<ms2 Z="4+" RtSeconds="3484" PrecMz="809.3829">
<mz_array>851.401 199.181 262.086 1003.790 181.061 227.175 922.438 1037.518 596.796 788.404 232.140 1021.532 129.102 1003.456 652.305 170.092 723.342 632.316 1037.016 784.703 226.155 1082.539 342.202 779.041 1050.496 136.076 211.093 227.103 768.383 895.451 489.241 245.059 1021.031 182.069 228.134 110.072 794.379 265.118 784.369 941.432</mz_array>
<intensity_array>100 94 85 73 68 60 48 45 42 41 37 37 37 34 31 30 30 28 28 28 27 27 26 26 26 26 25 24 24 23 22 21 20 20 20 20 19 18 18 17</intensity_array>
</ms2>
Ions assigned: none made
ID: no peptide assigned
Measured neutral mass: 3233.502 Da

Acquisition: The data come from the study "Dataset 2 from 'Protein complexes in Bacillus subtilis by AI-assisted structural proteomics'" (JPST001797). The sample was obtained from Bacillus subtilis subsp. subtilis str. 168. Experimental condition: strain: 168; material: cell debris (insoluble fraction); treatment: in-cell crosslinking with DSSO; fraction: SCX 4. Proteins were proteolysed with trypsin. Run on Q Exactive HF.